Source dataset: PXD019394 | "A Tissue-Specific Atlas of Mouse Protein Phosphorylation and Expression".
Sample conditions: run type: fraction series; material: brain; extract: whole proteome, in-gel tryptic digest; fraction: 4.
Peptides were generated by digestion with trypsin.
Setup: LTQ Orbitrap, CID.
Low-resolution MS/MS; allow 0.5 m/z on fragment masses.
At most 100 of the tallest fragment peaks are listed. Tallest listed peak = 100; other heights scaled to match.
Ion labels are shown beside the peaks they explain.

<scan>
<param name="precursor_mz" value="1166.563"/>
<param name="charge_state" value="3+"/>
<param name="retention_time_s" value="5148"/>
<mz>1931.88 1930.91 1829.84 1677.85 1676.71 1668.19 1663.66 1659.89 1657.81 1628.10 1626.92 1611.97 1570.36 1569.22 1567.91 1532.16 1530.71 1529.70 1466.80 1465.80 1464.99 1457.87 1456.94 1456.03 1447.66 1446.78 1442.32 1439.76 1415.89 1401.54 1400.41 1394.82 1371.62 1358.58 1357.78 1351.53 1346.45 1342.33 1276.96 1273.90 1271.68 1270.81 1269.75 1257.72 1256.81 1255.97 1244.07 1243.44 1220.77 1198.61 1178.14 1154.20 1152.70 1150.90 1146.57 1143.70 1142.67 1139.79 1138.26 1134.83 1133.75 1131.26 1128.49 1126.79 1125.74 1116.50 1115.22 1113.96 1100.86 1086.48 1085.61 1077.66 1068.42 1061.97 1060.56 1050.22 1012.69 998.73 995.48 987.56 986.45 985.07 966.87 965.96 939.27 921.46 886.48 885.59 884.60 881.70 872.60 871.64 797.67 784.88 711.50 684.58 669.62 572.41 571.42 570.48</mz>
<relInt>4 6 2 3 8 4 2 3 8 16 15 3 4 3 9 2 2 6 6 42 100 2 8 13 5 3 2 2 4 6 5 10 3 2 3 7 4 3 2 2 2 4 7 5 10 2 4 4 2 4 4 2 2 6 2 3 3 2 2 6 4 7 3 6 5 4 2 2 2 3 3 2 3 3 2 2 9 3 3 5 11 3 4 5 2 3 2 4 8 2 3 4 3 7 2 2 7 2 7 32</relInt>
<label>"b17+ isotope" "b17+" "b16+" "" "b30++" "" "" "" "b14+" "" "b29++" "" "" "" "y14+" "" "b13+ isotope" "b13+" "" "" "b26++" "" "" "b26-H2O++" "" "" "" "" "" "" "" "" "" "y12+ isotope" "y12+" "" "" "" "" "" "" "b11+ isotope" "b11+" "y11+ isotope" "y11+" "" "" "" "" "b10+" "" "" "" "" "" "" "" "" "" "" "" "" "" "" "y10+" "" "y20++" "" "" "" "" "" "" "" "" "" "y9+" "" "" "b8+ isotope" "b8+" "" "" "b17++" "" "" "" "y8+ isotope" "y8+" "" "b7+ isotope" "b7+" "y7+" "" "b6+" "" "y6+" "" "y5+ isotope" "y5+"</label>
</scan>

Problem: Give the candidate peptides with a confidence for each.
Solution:
1. PVQSWLC[+57.0215]DPDAMEQGDTPLTMLQSQVPNIVK | 99%

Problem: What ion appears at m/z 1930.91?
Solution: Ion b17+ is the peak at m/z 1930.91: the first 17 residues (PVQSWLCDPDAMEQGDT), charge 1+.

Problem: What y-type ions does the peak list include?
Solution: y5, y6, y7, y8, y9, y10, y11, y12, y14 and y20.

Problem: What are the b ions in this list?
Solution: b6, b7, b8, b10, b11, b13, b14, b16, b17, b26, b29 and b30.

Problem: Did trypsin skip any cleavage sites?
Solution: The peptide contains none.